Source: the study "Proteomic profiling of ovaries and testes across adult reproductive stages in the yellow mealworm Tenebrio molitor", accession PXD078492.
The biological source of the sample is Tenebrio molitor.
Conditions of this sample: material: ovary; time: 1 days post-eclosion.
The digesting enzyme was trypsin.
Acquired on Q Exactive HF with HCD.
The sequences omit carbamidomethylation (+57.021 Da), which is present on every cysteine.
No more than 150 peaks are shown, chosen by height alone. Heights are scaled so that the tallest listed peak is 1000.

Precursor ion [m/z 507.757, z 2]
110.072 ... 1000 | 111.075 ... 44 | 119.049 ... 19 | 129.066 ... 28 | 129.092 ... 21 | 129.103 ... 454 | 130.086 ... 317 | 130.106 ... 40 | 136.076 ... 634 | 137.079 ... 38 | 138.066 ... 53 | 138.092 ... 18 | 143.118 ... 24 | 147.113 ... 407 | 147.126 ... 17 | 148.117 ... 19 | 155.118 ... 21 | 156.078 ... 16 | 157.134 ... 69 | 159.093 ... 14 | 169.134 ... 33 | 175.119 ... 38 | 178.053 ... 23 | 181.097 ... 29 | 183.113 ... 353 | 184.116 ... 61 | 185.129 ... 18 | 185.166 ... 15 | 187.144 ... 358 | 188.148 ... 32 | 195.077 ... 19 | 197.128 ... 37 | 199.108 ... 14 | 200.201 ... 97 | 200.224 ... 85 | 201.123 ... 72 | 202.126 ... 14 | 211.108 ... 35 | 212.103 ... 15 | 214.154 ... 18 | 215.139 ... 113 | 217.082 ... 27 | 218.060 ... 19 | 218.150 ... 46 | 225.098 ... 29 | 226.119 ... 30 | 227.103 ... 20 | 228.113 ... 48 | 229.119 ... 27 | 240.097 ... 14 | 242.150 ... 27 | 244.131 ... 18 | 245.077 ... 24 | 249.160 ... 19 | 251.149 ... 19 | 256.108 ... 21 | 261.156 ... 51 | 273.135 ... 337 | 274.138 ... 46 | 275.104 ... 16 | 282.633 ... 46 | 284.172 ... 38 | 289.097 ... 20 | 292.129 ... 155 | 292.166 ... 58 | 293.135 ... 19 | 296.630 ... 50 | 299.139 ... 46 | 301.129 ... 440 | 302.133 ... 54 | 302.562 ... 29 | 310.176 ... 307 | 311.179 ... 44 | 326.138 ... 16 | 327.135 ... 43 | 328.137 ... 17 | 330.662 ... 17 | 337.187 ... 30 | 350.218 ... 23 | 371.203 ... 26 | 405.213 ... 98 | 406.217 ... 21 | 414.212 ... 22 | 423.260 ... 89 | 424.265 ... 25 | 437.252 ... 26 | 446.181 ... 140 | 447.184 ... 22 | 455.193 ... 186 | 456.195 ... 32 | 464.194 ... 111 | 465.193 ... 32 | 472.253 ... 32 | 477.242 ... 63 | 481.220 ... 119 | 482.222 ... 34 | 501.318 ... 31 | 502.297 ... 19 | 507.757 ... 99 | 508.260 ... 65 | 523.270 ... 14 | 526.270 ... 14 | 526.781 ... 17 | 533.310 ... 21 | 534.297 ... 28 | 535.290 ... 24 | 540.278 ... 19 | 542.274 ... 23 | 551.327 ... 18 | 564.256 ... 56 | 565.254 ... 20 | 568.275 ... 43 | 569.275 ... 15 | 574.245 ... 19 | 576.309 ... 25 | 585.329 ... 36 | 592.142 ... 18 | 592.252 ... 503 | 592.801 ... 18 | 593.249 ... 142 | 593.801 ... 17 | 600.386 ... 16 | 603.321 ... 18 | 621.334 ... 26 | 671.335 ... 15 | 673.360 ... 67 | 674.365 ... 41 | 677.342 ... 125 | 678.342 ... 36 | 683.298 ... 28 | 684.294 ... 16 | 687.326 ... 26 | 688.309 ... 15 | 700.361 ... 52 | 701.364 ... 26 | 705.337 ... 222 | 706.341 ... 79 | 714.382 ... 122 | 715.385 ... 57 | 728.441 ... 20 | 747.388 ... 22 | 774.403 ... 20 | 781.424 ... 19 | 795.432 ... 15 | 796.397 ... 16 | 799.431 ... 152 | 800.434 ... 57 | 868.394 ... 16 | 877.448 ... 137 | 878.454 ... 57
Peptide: HYYQIYK 0.99
Modified residues: none; Elemental formula: C50H67N11O12; Calculated mass: 1013.4971 Da; Share of listed intensity explained: 65%; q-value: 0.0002; Measured neutral mass: 1013.499 Da
Peak identities: y1+ +K at 147.113, y2+ +Y at 310.176, y3+ +I at 423.260, y5+ +YQ at 714.382, y6+ +Y at 877.448, b2+ +HY at 301.129, b3+ +Y at 464.194, b4+ +Q at 592.252, b4++ at 296.630, b5+ +I at 705.337, b6+ +Y at 868.394, y1-H2O+ at 129.103, y1-NH3+ at 130.086, y2-H2O+ at 292.166, y4-H2O+ at 533.310, y4-NH3+ at 534.297, b3-H2O+ at 446.181, b4-H2O+ at 574.245, b5-H2O+ at 687.326, b5-NH3+ at 688.309, a2+ at 273.135, a4+ at 564.256, a5+ at 677.342, parent++ at 507.757, QI-CO internal at 214.154, QI internal at 242.150, YQ internal at 292.129, YY-CO internal at 299.139, YY internal at 327.135, YQI internal at 405.213, YYQ internal at 455.193, YYQI internal at 568.275, immonium H at 110.072, immonium Y at 136.076, immonium H M+1 at 111.075, y1-H2O+ M+1 at 130.106, immonium Y M+1 at 137.079, y1+ M+1 at 148.117, a2+ M+1 at 274.138, YQ internal M+1 at 293.135, b2+ M+1 at 302.133, y2+ M+1 at 311.179, YY internal M+1 at 328.137, YQI internal M+1 at 406.217, y3+ M+1 at 424.265, b3-H2O+ M+1 at 447.184, YYQ internal M+1 at 456.195, b3+ M+1 at 465.193, parent++ M+1 at 508.260, YYQI internal M+1 at 569.275, a5+ M+1 at 678.342, b5+ M+1 at 706.341, y5+ M+1 at 715.385, y6+ M+1 at 878.454